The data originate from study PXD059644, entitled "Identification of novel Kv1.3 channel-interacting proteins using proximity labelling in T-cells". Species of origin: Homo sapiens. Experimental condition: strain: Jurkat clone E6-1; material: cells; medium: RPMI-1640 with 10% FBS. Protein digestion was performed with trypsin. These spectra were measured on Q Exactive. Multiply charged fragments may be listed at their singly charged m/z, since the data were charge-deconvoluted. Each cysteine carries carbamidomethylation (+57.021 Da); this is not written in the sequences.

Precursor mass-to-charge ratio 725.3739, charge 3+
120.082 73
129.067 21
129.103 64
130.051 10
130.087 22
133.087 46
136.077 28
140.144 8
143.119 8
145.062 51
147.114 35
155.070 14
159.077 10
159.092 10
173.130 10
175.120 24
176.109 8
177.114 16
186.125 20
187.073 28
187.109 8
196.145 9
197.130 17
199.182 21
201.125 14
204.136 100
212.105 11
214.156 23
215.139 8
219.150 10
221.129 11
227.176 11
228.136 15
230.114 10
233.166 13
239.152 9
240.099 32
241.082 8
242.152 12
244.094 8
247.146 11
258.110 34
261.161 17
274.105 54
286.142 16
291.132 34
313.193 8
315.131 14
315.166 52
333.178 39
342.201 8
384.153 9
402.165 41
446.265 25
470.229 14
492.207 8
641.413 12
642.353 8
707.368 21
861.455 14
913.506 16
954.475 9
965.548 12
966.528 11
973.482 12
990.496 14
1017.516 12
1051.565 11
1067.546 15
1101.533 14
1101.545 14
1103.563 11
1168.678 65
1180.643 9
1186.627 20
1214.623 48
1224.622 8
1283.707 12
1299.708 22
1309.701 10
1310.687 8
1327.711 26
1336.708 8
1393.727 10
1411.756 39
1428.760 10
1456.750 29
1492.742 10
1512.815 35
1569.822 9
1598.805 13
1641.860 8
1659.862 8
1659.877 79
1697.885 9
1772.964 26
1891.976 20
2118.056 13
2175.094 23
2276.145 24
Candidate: SGEQIFTQDVRPEQLLEGK 0.99
Formula: C94H152N26O33
Explained intensity: 44%
Cleavages seen: 13 of 18
Protein: Caskin-2 (CASKIN2, Q8WXE0)
Taxon: Homo sapiens
Residues the ladder does not order: S1-G2, V10-R11, P12-L15
Fragment matches: 120.082 -> F immonium | 129.103 -> y1-H2O | 130.087 -> y1-NH3 | 145.062 -> b2 | 147.114 -> y1 | 186.125 -> y2-H2O | 187.109 -> y2-NH3 | 204.136 -> y2 | 274.105 -> b3 | 315.131 -> int(GEQ) | 315.166 -> y3-H2O | 333.178 -> y3 | 384.153 -> b4-H2O | 402.165 -> b4 | 446.265 -> y4 | 642.353 -> y11²⁺ | 913.506 -> y8 | 1168.678 -> y10 | 1283.707 -> y11 | 1411.756 -> y12 | 1512.815 -> y13 | 1641.860 -> y14-H2O | 1659.877 -> y14 | 1772.964 -> y15